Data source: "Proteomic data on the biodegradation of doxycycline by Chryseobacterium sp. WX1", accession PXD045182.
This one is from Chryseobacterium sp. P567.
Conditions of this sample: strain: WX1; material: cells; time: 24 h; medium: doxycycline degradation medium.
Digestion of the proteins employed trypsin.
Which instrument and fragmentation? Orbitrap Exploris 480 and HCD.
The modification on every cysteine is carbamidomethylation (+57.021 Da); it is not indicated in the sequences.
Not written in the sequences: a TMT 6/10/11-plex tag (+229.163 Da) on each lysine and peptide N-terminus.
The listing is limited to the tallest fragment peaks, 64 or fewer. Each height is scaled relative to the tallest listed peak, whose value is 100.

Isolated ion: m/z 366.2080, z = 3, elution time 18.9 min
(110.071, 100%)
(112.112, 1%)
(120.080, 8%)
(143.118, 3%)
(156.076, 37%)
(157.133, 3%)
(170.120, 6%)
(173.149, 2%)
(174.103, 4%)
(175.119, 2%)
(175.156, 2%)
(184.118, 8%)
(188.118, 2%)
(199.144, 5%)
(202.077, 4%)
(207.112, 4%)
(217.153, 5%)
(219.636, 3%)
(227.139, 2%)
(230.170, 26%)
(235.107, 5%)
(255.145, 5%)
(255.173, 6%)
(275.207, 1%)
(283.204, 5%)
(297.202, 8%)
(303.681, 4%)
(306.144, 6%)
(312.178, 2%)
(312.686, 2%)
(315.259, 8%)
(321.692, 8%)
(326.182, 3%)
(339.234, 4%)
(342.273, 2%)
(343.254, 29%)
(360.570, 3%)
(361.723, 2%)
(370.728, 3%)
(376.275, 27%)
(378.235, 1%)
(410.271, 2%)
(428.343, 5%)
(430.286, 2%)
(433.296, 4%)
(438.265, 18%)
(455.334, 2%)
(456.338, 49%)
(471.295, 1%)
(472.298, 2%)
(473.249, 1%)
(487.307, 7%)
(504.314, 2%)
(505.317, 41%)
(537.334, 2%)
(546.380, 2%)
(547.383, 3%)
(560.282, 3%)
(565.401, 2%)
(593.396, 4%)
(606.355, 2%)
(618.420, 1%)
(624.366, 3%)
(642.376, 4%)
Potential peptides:
- HAVSFAVH - firm, 99%
Mods: only the fixed ones
Calculated mass: 1095.6028 Da
Precursor mass error: -0.6 ppm
Backbone bonds with an ion: 7 of 7
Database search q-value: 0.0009
Specificity: one end was not made by the enzyme
Residues the ladder does not order: none
Annotated peaks:
110.071  imm H
120.080  imm F
156.076  y1
184.118  b1^2
219.636  b2^2
230.170  intact tag
255.145  y2
303.681  b4-18^2
306.144  internal-SFA
312.686  b4^2
326.182  y3
339.234  a1
410.271  a2
438.265  b2
473.249  y4
537.334  b3
560.282  y5
606.355  b4-18
624.366  b4